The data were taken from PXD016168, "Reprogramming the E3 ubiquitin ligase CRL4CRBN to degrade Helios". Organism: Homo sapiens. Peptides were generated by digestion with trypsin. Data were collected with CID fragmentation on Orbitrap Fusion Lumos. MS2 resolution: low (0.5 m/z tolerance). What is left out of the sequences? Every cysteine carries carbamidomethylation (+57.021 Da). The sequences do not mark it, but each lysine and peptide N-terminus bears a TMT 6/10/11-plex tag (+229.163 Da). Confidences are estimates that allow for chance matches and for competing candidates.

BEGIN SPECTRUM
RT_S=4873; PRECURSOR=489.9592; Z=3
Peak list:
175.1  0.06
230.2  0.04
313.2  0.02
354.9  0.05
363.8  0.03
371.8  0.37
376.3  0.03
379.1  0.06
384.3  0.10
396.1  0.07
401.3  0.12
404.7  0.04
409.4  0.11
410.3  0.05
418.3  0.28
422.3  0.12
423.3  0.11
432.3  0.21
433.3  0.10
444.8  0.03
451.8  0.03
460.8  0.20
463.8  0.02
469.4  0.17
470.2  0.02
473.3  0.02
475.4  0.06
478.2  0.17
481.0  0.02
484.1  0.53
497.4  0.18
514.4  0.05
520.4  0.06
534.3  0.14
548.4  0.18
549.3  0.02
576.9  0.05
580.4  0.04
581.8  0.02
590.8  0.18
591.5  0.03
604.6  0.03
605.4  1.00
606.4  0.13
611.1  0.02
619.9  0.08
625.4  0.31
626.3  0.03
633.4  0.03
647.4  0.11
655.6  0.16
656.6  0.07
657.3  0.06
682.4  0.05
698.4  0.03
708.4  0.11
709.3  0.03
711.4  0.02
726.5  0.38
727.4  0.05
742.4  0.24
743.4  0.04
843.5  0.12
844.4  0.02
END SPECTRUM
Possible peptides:
1. PGLQTHGFIIR [high, 99%]
Theoretical neutral mass: 1466.8561 Da
Bond coverage: 9 of 10
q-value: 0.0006
Fragment matches: y_1 (175.1) | y_6^2+ (371.8) | b_2 (384.3) | y_3 (401.3) | y_7^2+ (422.3) | b_6^2+ (432.3) | b_7^2+ (460.8) | a_3 (469.4) | p-H2O^3+ (484.1) | b_3 (497.4) | y_4 (548.4) | y_4 M+1 (549.3) | b_9^2+ (590.8) | y_5 (605.4) | y_5 M+1 (606.4) | b_4 (625.4) | b_4 M+1 (626.3) | b_10^2+ (647.4) | b_5-H2O (708.4) | b_5-H2O M+1 (709.3) | b_5 (726.5) | b_5 M+1 (727.4) | y_6 (742.4) | y_6 M+1 (743.4) | y_7 (843.5) | y_7 M+1 (844.4)